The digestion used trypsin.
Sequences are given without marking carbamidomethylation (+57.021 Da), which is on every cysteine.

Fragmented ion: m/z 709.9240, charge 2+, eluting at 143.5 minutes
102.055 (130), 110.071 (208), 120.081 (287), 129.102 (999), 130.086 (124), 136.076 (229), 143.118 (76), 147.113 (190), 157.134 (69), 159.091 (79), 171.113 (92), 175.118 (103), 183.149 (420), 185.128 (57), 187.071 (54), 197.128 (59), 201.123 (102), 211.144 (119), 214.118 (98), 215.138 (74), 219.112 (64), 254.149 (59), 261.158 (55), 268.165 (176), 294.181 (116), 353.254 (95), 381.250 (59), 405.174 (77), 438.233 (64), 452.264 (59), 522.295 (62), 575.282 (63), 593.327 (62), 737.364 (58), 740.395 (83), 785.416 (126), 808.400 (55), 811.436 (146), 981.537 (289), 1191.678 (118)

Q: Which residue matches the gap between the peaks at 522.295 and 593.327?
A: The spacing of 71.032 matches alanine (A), whose residue mass is 71.037.

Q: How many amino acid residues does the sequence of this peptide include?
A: Residues: 13.

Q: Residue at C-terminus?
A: Lysine, symbol K.

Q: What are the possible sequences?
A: VKPIGIAFADIFK (99%)

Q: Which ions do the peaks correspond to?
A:
mz,ion
120.081,F immonium
129.102,y1-H2O+
130.086,y1-NH3+
147.113,y1+
211.144,b2-NH3+
268.165,internal-PIG
294.181,y2+
381.250,internal-PIGI
405.174,internal-AFAD
522.295,y4+
593.327,y5+
740.395,y6+
811.436,y7+
981.537,y9+
1191.678,y11+

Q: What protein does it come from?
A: Fatty acid desaturase, putative (A0A3Q0KLZ3), residues 406 to 418.

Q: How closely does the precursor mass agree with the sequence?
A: Calculated m/z 709.9239 implies an error of +0.1 ppm.

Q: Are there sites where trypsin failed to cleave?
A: None.

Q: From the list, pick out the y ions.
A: y1, y2, y4, y5, y6, y7, y9 and y11.